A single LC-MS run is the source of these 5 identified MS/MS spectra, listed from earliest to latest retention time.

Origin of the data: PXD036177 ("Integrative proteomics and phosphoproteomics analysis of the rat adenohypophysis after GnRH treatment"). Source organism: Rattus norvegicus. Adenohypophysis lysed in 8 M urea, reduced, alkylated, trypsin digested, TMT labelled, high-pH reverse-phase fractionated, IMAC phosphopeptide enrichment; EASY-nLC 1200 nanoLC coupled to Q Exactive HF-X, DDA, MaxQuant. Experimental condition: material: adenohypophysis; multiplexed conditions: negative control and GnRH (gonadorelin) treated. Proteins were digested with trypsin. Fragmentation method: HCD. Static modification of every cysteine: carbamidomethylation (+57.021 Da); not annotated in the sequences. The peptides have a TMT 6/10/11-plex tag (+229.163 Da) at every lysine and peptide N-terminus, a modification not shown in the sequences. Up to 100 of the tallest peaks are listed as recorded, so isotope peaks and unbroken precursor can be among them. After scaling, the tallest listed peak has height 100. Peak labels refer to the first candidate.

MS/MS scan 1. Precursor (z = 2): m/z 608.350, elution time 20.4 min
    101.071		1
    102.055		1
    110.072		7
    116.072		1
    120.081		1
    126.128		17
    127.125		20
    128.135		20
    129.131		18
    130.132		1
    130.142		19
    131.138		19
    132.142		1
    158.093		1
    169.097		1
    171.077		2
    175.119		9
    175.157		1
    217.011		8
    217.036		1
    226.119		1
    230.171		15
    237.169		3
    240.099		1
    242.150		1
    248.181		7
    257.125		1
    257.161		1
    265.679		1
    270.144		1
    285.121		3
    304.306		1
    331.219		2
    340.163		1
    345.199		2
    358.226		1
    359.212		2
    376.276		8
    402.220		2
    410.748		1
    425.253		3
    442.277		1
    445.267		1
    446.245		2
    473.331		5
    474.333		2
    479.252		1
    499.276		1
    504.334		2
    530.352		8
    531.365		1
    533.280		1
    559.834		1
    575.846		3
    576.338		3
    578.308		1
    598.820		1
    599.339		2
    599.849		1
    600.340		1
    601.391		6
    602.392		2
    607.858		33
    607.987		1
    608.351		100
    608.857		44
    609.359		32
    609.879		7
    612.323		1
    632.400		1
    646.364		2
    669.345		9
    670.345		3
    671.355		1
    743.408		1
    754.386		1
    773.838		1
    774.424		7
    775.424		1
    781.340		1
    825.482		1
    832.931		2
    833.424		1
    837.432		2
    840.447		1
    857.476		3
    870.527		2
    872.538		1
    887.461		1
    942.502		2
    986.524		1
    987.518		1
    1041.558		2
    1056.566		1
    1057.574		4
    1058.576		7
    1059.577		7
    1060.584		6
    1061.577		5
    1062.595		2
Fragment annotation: 175.119 y1, 442.277 y4, 857.476 y8, 359.212 b1, 446.245 b2, 533.280 b3, 646.364 b4, 774.424 b5, 942.502 b7, 1041.558 b8, 158.093 y1-NH3, 257.161 y2-NH3, 425.253 y4-NH3, 840.447 y8-NH3, 331.219 a1, 599.339 parent-H2O(2+), 608.351 parent(2+), 101.071 imm Q, 102.055 imm E, 230.171 tag ion, 126.128 reporter ion, 127.125 reporter ion, 128.135 reporter ion, 129.131 reporter ion, 130.132 reporter ion, 130.142 reporter ion, 131.138 reporter ion, 132.142 reporter ion iso1, 608.857 parent(2+) iso1, 609.359 parent(2+) iso2, 775.424 b5 iso1
Peptide matches: {"ESSLQPAVR": "high, 99%"}
Precursor neutral mass: 1214.685 Da | Residues whose order the peaks leave open: P6-A7

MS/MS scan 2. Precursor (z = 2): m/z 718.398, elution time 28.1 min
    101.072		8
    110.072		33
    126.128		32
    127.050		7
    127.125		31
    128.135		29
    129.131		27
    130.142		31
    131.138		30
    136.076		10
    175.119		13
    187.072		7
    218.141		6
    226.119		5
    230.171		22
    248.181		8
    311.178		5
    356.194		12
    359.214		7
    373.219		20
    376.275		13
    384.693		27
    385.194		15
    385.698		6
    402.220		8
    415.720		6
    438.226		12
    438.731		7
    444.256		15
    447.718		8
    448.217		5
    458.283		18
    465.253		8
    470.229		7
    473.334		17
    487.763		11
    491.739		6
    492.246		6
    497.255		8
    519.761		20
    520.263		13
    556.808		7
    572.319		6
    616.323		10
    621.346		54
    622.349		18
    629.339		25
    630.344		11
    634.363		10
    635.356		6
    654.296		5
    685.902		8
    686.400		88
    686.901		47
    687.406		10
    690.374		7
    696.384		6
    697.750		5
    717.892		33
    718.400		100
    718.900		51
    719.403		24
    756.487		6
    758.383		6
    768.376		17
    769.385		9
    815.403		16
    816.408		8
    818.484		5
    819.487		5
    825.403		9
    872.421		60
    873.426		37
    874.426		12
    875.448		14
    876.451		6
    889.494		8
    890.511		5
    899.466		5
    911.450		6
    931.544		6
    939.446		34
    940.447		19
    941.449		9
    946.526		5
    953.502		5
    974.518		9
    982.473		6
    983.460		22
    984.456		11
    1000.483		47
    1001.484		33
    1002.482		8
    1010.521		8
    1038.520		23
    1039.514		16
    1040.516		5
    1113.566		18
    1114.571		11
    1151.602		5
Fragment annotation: 376.275 y1, 473.334 y2, 402.220 b2, 616.323 b4, 756.487 y5-CH4SO, 899.466 b7-CH4SO, 686.400 parent-CH4SO(2+), 718.400 parent(2+), 230.171 tag ion, 126.128 reporter ion, 127.125 reporter ion, 128.135 reporter ion, 129.131 reporter ion, 130.142 reporter ion, 131.138 reporter ion, 686.901 parent-CH4SO(2+) iso1, 687.406 parent-CH4SO(2+) iso2, 718.900 parent(2+) iso1, 719.403 parent(2+) iso2
Peptide matches: {"GDVDM[+15.9949]SLPK": "fairly high, 90%"}
Precursor neutral mass: 1434.781 Da | Residues whose order the peaks leave open: G1-D2, V3-D4, M5-L7

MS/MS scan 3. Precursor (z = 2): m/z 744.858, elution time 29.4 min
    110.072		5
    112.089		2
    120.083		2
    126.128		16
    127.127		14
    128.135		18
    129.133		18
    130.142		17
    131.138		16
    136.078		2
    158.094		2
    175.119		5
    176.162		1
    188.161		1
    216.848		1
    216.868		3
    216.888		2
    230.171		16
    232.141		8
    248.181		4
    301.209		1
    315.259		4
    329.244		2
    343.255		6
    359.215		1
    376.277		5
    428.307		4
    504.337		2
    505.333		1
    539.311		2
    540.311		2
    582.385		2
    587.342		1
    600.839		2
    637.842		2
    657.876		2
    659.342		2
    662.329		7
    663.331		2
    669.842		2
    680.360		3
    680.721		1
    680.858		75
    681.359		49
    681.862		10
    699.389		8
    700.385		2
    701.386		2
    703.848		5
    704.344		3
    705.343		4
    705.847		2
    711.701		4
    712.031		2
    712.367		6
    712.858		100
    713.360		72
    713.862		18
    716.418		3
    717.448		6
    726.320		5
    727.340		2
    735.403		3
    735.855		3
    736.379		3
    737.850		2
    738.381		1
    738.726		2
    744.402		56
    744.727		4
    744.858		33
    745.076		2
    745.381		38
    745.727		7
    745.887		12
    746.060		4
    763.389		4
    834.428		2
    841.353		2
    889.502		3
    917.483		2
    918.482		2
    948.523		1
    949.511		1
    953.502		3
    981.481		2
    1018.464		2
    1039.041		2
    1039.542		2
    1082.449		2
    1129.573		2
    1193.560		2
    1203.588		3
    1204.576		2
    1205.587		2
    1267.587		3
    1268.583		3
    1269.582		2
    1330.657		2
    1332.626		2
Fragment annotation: 175.119 y1, 232.141 y2, 726.320 y6, 841.353 y7, 343.255 b1, 763.389 b5, 834.428 b6, 981.481 b7, 158.094 y1-NH3, 662.329 y6-CH4SO, 699.389 b5-CH4SO, 315.259 a1, 953.502 a7, 712.858 parent-CH4SO(2+), 735.855 parent-H2O(2+), 744.858 parent(2+), 120.083 imm F, 230.171 tag ion, 126.128 reporter ion, 127.127 reporter ion, 128.135 reporter ion, 129.133 reporter ion, 130.142 reporter ion, 131.138 reporter ion, 663.331 y6-CH4SO iso1, 713.360 parent-CH4SO(2+) iso1, 713.862 parent-CH4SO(2+) iso2
Peptide matches: {"LGM[+15.9949]TDAFM[+15.9949]EGR": "fairly high, 90%"}
Precursor neutral mass: 1487.701 Da | Residues whose order the peaks leave open: G2-T4, M8-E9

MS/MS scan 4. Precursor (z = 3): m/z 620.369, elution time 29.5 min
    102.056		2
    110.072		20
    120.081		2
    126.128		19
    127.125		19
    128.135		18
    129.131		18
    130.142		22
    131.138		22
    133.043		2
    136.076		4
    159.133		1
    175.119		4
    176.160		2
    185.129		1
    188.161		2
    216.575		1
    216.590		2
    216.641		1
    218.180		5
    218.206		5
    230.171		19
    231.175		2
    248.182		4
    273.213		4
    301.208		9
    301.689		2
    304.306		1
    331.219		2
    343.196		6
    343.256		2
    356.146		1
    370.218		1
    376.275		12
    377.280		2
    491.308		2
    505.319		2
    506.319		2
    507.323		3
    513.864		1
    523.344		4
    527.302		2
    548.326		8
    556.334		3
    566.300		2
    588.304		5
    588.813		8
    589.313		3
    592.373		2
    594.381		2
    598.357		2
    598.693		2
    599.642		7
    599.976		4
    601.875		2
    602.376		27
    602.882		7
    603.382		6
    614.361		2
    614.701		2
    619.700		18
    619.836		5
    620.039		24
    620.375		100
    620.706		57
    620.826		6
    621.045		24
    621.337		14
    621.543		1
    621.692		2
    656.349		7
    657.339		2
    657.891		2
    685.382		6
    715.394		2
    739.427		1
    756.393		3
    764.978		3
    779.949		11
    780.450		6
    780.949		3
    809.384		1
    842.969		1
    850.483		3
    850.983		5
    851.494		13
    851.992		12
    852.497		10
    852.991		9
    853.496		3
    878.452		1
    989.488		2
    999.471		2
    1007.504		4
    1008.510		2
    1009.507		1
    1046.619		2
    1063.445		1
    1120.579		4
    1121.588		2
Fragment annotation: 376.275 y1, 523.344 y2, 505.319 y4(2+), 602.376 y6(2+), 779.949 y9(2+), 301.208 b1, 527.302 b3, 656.349 b4, 657.891 y7-H2O(2+), 273.213 a1, 614.361 parent-H2O(3+), 356.146 PEE internal, 102.056 imm E, 120.081 imm F, 230.171 tag ion, 126.128 reporter ion, 127.125 reporter ion, 128.135 reporter ion, 129.131 reporter ion, 130.142 reporter ion, 131.138 reporter ion, 231.175 tag ion iso1, 377.280 y1 iso1, 602.882 y6(2+) iso1, 603.382 y6(2+) iso2, 614.701 parent-H2O(3+) iso1, 780.450 y9(2+) iso1, 780.949 y9(2+) iso2
Peptide matches: {"APEEPPKEFK": "high, 98%"}
Precursor neutral mass: 1858.085 Da | Residues whose order the peaks leave open: P2-E3, K7-E8

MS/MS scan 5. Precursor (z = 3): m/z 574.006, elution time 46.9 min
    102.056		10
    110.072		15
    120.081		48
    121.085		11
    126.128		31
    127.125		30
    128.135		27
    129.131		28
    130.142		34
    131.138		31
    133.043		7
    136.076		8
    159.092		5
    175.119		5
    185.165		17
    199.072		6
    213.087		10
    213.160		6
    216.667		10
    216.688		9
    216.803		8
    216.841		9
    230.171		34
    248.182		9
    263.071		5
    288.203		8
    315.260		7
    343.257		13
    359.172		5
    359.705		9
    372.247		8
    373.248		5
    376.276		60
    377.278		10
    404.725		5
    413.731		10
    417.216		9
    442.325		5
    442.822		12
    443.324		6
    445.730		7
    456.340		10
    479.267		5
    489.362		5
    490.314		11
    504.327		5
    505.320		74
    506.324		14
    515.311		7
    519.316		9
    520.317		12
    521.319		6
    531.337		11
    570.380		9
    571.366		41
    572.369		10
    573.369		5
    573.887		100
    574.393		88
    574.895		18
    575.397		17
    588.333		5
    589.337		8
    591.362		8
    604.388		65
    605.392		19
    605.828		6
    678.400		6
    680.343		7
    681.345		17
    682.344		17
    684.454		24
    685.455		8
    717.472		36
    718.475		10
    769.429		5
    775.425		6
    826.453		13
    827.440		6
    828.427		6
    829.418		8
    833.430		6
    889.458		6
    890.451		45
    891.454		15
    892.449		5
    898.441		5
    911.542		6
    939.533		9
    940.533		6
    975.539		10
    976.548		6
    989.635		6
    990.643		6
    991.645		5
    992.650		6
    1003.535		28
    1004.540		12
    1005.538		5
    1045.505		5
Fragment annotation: 376.276 y1, 505.320 y2, 604.388 y3, 717.472 y4, 343.257 b1, 456.340 b2, 571.366 b3, 833.430 b5, 890.451 b6, 1003.535 b7, 769.429 b5-CH4SO, 826.453 b6-CH4SO, 939.533 b7-CH4SO, 315.260 a1, 975.539 a7, 102.056 imm E, 230.171 tag ion, 126.128 reporter ion, 127.125 reporter ion, 128.135 reporter ion, 129.131 reporter ion, 130.142 reporter ion, 131.138 reporter ion, 377.278 y1 iso1, 506.324 y2 iso1, 572.369 b3 iso1, 573.369 b3 iso2, 605.392 y3 iso1, 718.475 y4 iso1, 891.454 b6 iso1, 892.449 b6 iso2, 940.533 b7-CH4SO iso1, 976.548 a7 iso1, 1004.540 b7 iso1, 1005.538 b7 iso2
Peptide matches: {"LLDM[+15.9949]DGIIVEK": "high, 99%"}
Precursor neutral mass: 1718.996 Da | Residues whose order the peaks leave open: M4-D5